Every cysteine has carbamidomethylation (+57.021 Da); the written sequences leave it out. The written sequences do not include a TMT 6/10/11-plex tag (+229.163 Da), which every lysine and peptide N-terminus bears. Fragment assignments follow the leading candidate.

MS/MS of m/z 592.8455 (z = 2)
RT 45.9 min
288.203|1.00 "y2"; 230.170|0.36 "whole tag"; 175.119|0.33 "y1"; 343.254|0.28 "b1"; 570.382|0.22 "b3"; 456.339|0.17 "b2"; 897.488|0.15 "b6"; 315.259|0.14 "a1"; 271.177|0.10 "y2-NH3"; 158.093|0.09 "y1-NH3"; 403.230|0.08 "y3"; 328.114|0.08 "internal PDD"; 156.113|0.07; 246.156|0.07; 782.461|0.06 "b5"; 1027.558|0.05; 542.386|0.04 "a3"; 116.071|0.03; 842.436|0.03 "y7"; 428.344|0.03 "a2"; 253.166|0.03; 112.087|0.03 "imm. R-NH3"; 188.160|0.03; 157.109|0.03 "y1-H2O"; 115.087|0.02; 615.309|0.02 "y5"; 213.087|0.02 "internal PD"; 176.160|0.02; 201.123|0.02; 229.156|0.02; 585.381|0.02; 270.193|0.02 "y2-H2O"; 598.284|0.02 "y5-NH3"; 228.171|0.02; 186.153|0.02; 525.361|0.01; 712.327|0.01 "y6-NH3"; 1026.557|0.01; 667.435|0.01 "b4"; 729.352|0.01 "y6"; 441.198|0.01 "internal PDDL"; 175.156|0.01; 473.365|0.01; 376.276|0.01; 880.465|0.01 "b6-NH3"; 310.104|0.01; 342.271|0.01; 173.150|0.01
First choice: LLNPDDLR
Est. probability: 99%
Molecular formula: C49[13C]4H90N13[15N]O16
Bond coverage: 7 of 7
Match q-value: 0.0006
Species: Mus musculus

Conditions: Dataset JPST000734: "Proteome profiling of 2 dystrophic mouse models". Taxon: Mus musculus. The sample was digested using trypsin. Precursors were fragmented using HCD; instrument: Q Exactive.